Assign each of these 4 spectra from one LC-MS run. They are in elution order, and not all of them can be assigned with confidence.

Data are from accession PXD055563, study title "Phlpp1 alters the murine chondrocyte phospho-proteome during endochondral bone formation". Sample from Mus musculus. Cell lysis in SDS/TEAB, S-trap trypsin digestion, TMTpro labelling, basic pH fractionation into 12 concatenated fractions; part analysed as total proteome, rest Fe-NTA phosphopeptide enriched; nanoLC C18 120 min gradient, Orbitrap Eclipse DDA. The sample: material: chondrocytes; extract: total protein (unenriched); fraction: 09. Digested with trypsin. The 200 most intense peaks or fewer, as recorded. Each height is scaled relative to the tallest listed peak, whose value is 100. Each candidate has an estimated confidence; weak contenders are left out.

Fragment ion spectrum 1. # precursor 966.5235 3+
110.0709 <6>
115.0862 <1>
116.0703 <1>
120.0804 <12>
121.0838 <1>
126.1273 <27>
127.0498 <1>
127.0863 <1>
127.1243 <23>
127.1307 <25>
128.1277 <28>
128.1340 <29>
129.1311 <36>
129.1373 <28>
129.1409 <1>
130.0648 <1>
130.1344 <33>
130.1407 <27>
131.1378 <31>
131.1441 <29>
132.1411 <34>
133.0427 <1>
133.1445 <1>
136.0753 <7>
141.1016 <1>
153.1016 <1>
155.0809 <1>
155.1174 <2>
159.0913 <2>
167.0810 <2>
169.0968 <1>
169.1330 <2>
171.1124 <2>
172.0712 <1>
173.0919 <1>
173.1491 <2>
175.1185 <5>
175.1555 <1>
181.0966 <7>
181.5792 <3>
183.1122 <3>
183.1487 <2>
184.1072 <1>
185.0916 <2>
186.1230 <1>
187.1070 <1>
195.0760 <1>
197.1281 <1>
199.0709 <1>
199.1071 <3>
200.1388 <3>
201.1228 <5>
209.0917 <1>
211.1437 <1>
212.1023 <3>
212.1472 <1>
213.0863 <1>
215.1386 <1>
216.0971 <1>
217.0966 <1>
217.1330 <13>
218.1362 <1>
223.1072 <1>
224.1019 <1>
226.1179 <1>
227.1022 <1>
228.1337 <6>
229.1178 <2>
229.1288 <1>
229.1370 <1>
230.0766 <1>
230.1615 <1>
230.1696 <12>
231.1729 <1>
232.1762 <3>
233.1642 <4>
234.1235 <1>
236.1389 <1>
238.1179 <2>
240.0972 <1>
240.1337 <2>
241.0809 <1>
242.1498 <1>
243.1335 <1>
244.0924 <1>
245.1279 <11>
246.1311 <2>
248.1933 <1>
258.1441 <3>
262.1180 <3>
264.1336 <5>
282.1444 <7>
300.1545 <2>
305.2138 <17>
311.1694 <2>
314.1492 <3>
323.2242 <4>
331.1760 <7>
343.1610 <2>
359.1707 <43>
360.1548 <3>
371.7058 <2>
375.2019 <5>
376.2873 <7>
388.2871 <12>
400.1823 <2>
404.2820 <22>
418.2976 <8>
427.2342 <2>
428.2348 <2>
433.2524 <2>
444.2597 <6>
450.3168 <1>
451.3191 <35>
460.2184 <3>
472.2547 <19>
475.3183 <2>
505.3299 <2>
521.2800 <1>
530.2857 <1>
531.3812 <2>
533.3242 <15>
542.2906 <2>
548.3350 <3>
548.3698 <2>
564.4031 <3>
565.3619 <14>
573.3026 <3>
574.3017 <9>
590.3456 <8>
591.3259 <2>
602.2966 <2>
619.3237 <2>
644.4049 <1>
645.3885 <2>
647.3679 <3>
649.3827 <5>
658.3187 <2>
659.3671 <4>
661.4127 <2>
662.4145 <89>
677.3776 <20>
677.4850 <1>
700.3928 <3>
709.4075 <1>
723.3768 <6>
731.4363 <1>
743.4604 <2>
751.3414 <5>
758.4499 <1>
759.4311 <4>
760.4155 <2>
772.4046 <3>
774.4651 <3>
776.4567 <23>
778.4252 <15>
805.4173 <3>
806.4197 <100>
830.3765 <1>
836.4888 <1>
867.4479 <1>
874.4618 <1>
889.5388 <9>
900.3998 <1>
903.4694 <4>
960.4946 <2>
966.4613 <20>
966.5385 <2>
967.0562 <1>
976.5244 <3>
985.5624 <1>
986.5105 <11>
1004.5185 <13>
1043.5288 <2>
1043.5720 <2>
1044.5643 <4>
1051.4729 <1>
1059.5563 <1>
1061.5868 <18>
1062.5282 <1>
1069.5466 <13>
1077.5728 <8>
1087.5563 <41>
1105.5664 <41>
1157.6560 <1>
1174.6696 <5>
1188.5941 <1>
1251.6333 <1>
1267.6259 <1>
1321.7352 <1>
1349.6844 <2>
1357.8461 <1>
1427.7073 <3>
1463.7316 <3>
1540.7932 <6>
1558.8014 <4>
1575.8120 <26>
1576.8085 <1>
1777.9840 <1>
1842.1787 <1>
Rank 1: [+304.2071]-VEGSEPTTPFNLFIGN[+0.9840]LNPNK[+304.2071] (95%)
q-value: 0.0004
Measured neutral mass: 2896.549 Da
What each peak is:
451.3191: y1+
565.3619: y2+
662.4145: y3+
776.4567: y4+
889.5388: y5+
1061.5868: y7+
1174.6696: y8+
1321.7352: y9+
404.2820: b1+
533.3242: b2+
590.3456: b3+
677.3776: b4+
806.4197: b5+
903.4694: b6+
1004.5185: b7+
1105.5664: b8+
1349.6844: b10+
1463.7316: b11+
548.3350: y2-NH3+
644.4049: y3-H2O+
645.3885: y3-NH3+
758.4499: y4-H2O+
759.4311: y4-NH3+
1044.5643: y7-NH3+
1157.6560: y8-NH3+
709.4075: y10-NH3++
659.3671: b4-H2O+
986.5105: b7-H2O+
1087.5563: b8-H2O+
1558.8014: b12-H2O+
376.2873: a1+
505.3299: a2+
649.3827: a4+
778.4252: a5+
976.5244: a7+
1077.5728: a8+
171.1124: internal IG
181.0966: internal PT-H2O
184.1072: internal NP-CO
199.1071: internal PT
200.1388: internal NL-CO
201.1228: internal N[+0.9840]L-CO
209.0917: internal EP-H2O
212.1023: internal NP
217.1330: internal PF-CO
227.1022: internal EP
228.1337: internal NL
229.1178: internal N[+0.9840]L
234.1235: internal FN-CO
245.1279: internal PF
262.1180: internal FN
282.1444: internal PTT-H2O
300.1545: internal PTT
343.1610: internal N[+0.9840]LN
359.1707: internal PFN
375.2019: internal FNL
400.1823: internal GN[+0.9840]LN
460.2184: internal TPFN
472.2547: internal PFNL
619.3237: internal PFNLF
658.3187: internal PTTPFN
120.0804: imm. F
305.2138: whole tag
126.1273: reporter
127.1243: reporter
127.1307: reporter
128.1277: reporter
128.1340: reporter
129.1311: reporter
129.1373: reporter
129.1409: reporter
130.1344: reporter
130.1407: reporter
131.1378: reporter
131.1441: reporter
132.1411: reporter
133.1445: reporter
121.0838: imm. F isotope
218.1362: internal PF-CO isotope
229.1370: internal NL isotope
246.1311: internal PF isotope

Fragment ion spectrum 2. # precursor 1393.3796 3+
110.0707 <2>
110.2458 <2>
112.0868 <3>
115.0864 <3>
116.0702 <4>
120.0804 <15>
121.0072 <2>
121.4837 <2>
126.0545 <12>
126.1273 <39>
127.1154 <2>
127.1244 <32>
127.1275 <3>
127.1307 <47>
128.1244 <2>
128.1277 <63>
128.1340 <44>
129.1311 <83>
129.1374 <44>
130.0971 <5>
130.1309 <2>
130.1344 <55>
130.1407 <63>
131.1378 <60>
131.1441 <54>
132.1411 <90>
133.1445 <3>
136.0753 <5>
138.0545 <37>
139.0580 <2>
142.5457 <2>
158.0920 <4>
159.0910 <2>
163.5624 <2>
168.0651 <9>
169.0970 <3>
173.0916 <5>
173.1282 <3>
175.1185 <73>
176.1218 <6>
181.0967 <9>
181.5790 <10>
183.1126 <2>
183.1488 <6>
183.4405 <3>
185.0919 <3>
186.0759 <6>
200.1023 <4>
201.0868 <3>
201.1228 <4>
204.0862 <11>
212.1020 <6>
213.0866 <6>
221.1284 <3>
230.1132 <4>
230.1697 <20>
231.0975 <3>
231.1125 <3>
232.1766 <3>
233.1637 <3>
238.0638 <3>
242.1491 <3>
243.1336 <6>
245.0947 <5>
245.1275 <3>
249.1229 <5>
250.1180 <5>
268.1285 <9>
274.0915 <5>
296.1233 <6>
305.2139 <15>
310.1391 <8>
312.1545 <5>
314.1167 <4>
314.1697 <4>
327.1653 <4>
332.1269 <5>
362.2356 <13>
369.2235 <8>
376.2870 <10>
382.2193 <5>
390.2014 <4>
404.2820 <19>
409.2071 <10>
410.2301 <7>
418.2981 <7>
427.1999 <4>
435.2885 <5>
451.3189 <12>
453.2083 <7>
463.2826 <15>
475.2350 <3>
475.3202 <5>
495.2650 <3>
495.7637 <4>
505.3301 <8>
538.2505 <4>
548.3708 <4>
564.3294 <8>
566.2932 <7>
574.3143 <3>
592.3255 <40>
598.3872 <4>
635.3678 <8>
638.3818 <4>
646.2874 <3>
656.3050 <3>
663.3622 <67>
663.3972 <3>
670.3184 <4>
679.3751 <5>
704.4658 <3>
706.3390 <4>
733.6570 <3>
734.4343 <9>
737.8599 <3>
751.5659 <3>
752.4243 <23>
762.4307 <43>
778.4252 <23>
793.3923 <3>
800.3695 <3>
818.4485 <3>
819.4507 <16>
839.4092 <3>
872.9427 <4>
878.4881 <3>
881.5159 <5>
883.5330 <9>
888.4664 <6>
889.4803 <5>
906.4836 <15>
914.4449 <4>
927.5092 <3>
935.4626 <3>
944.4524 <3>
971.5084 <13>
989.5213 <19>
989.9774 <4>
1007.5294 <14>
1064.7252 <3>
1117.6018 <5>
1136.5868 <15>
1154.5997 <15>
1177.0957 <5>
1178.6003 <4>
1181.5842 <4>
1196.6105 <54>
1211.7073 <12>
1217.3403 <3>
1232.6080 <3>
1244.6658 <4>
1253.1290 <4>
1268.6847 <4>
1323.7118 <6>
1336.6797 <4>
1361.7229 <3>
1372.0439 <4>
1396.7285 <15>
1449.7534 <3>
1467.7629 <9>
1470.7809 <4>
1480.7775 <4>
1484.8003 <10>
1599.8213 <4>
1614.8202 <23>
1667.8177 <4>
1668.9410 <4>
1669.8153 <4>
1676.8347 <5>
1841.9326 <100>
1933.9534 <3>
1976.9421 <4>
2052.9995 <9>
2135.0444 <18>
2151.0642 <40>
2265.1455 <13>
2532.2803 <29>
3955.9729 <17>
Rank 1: [+304.2071]-GTEAVGSTFLEAIPM[+15.9949]SLPPDVEFNRPFLC[+57.0215]ILYDR selected as M+3 (65%); [+304.2071]-GTEAVGSTFLEAIP[+15.9949]MSLPPDVEFNRPFLC[+57.0215]ILYDR selected as M+3 (20%); [+304.2071]-GTEAVGSTFLEAIPMSLPP[+15.9949]DVEFNRPFLC[+57.0215]ILYDR selected as M+3 (10%)
Measured neutral mass: 4177.117 Da (M+3 peak)
What each peak is (best match):
175.1185: y1+
453.2083: y3+
566.2932: y4+
679.3751: y5+
839.4092: y6+
1196.6105: y9+
1841.9326: y14+
2151.0642: y17+
362.2356: b1+
463.2826: b2+
592.3255: b3+
663.3622: b4+
762.4307: b5+
819.4507: b6+
906.4836: b7+
1007.5294: b8+
1154.5997: b9+
1396.7285: b11+
1467.7629: b12+
158.0920: y1-NH3+
935.4626: y7-NH3+
1178.6003: y9-H2O+
1669.8153: y28-H2O++
574.3143: b3-H2O+
888.4664: b7-H2O+
989.5213: b8-H2O+
1136.5868: b9-H2O+
1449.7534: b12-H2O+
435.2885: a2+
564.3294: a3+
635.3678: a4+
734.4343: a5+
878.4881: a7+
173.0916: internal EA-CO
173.1282: internal SL-CO
183.1126: internal SL-H2O
185.0919: internal PD-CO
201.0868: internal EA
201.1228: internal SL
213.0866: internal PD
221.1284: internal TF-CO
231.0975: internal TE
231.1125: internal TF-H2O
243.1336: internal LE
245.0947: internal PM[+15.9949]
245.1275: internal PF
249.1229: internal TF
310.1391: internal PPD
312.1545: internal PDV
314.1167: internal PM[+15.9949]S-H2O
314.1697: internal LEA
332.1269: internal PM[+15.9949]S
390.2014: internal FLE
409.2071: internal PPDV
538.2505: internal PPDVE
112.0868: imm. R-NH3
120.0804: imm. F
136.0753: imm. Y
305.2139: whole tag
126.1273: reporter
127.1244: reporter
127.1275: reporter
127.1307: reporter
128.1244: reporter
128.1277: reporter
128.1340: reporter
129.1311: reporter
129.1374: reporter
130.1309: reporter
130.1344: reporter
130.1407: reporter
131.1378: reporter
131.1441: reporter
132.1411: reporter
133.1445: reporter
176.1218: y1+ isotope

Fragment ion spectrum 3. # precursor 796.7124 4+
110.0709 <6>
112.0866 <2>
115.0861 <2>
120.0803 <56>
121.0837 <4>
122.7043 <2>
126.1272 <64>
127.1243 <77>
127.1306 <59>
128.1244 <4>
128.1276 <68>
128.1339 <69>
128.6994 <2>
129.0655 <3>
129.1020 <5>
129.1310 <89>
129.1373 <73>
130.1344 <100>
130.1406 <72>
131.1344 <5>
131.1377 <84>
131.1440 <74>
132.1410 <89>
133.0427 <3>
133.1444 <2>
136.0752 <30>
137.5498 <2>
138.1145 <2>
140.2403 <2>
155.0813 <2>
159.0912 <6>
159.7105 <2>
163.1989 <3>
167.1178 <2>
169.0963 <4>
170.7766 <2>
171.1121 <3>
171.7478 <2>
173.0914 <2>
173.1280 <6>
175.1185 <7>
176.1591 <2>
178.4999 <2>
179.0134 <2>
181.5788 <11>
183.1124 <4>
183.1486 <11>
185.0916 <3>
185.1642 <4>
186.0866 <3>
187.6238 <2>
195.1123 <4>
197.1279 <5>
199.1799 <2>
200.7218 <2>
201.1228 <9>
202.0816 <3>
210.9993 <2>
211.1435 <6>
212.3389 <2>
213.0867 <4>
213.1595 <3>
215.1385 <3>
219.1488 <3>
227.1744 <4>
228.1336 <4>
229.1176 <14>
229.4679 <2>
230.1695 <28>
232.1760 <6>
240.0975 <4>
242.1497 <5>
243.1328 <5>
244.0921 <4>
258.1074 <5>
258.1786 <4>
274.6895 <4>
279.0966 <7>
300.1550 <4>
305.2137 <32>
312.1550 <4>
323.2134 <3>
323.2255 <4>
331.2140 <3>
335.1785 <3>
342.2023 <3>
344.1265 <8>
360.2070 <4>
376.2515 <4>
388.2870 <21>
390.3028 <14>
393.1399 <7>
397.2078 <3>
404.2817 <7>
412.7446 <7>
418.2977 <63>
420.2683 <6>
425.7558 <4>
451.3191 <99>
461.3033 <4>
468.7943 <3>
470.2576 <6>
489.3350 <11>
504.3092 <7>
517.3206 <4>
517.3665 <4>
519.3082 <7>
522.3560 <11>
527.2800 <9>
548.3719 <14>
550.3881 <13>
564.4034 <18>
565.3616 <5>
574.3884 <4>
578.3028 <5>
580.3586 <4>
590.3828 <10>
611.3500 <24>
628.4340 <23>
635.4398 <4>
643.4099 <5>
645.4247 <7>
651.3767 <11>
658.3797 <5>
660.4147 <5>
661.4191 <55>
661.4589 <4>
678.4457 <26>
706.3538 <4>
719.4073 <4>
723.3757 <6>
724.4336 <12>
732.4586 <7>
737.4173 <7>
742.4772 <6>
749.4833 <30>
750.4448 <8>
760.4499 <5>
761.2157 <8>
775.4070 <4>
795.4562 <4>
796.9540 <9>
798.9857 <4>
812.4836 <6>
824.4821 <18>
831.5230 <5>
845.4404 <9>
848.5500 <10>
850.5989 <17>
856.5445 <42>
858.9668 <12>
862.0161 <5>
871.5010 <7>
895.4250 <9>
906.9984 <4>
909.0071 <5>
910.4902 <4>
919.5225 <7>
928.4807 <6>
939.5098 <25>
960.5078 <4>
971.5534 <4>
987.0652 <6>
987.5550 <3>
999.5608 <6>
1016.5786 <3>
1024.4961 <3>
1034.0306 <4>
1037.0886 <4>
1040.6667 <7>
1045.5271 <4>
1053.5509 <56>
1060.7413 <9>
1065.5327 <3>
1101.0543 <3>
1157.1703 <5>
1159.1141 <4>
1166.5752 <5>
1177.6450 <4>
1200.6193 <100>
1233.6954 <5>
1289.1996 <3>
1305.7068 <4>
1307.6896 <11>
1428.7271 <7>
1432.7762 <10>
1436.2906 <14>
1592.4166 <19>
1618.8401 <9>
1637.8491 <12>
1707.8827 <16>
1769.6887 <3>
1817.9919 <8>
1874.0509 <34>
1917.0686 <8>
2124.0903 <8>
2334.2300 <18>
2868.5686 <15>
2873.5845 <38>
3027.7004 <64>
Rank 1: [+304.2071]-IK[+304.2071]PLGFTEEVEVVLQFIC[+57.0215]K[+304.2071] with a sodium ion in place of a proton (+21.982 Da) (unlocalised) (90%)
Measured neutral mass: 3182.820 Da
What each peak is:
451.3191: y1+
611.3500: y2+
724.4336: y3+
871.5010: y4+
999.5608: y5+
960.5078: y13++
2124.0903: y15+
2334.2300: y17+
418.2977: b1+
850.5989: b2+
1060.7413: b4+
812.4836: b9++
862.0161: b10++
1874.0509: b11+
987.0652: b12++
1157.1703: b15++
1053.5509: y15-H2O++
1159.1141: y17-NH3++
522.3560: b4-NH3++
390.3028: a1+
1592.4166: precursor++
120.0803: imm. F
133.0427: imm. C(cam)
305.2137: whole tag
126.1272: reporter
127.1243: reporter
127.1306: reporter
128.1244: reporter
128.1276: reporter
128.1339: reporter
129.1310: reporter
129.1373: reporter
130.1344: reporter
130.1406: reporter
131.1344: reporter
131.1377: reporter
131.1440: reporter
132.1410: reporter
133.1444: reporter
121.0837: imm. F isotope

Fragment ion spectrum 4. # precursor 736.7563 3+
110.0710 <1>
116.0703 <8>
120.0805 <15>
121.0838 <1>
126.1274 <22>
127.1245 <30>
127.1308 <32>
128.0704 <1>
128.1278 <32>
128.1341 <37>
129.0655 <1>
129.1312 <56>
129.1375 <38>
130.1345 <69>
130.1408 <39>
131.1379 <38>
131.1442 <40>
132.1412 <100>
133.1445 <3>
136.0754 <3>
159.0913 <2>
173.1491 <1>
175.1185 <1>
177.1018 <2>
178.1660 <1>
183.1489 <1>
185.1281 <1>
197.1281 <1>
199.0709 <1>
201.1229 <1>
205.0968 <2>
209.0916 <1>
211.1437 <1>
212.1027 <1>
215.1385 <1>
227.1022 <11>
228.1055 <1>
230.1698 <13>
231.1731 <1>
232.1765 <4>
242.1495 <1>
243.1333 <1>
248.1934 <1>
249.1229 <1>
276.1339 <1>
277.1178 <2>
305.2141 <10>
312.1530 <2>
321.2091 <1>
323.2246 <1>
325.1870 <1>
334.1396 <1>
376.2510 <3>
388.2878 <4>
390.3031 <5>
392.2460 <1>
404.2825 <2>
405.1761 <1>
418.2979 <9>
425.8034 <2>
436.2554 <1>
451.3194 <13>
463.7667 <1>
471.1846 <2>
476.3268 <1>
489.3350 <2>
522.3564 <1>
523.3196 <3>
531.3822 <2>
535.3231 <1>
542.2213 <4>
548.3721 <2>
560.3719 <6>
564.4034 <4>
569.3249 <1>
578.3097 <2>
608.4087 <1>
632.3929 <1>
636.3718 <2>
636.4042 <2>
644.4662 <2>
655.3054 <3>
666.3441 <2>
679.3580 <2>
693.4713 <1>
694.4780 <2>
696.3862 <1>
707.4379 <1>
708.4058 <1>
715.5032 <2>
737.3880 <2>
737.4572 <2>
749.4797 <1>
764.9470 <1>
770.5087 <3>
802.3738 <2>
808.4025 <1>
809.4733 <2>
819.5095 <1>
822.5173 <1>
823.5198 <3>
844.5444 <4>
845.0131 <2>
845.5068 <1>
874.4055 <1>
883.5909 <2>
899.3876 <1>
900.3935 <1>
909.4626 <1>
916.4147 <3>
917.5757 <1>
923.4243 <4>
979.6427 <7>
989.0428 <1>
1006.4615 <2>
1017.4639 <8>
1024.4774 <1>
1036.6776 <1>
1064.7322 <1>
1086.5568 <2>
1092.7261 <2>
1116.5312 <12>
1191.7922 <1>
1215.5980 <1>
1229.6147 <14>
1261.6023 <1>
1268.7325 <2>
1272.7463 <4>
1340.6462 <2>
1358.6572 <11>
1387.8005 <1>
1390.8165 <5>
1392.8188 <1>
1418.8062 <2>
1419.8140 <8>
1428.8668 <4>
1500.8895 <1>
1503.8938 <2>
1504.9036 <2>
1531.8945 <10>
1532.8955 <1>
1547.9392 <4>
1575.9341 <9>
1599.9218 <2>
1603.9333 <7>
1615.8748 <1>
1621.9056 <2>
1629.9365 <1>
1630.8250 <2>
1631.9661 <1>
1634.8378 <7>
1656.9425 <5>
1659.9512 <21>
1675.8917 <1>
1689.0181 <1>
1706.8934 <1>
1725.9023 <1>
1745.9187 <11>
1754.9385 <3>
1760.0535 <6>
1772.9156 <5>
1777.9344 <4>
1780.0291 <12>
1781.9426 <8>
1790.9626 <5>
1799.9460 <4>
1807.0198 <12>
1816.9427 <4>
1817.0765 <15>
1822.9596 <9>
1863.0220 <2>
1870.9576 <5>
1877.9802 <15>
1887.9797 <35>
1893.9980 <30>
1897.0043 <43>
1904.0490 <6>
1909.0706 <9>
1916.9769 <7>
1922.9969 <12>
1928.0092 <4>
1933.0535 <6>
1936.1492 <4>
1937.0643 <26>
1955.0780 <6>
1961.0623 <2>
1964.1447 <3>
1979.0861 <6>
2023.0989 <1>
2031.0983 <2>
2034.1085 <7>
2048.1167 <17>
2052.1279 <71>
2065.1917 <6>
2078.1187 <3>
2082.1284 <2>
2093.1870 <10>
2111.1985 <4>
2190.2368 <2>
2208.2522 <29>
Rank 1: no peptide assigned
Measured neutral mass: 2207.247 Da